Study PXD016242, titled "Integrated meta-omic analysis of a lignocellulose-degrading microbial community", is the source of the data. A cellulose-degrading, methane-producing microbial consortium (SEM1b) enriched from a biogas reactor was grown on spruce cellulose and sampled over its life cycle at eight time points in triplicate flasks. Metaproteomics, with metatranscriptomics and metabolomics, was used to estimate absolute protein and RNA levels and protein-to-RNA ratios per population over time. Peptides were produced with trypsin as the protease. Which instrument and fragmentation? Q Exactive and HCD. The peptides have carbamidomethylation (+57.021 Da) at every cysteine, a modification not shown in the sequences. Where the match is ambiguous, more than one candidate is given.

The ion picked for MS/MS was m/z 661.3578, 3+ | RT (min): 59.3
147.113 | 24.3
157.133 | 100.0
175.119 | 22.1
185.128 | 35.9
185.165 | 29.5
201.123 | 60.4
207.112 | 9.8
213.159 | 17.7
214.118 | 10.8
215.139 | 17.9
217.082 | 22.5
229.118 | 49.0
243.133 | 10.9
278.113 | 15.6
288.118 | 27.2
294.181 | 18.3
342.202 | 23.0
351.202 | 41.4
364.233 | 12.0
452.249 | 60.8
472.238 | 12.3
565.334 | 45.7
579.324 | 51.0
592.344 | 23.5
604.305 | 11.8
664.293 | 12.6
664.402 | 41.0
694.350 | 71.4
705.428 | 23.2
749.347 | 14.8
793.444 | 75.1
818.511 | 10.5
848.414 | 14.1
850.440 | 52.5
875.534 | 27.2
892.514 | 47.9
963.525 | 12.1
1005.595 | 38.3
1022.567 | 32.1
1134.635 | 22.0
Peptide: AITDAYNVELVEVLTGFK (90%)
PTMs: none; Formula: C91H144N20O29; Calculated monoisotopic mass: 1981.0408 Da; Cleavages seen: 13 of 17; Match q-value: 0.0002; Protein match: Phosphoglucomutase (Cthe_1265, A3DEW8); Location: 364-381; Organism: Acetivibrio thermocellus
Assigned peaks: y1 at 147.11, a2 at 157.13, b2 at 185.13, LV-CO internal at 185.17, VE-CO internal at 201.12, LV internal at 213.16, NV internal at 214.12, IT internal at 215.14, TD internal at 217.08, VE internal at 229.12, EL internal at 243.13, YN internal at 278.11, TDA internal at 288.12, y2 at 294.18, VEL internal at 342.20, y3 at 351.20, y4 at 452.25, b5 at 472.24, y5 at 565.33, y6 at 664.40, b7 at 749.35, y7 at 793.44, b8 at 848.41, y8 at 892.51, y9 at 1005.60, y10 at 1134.64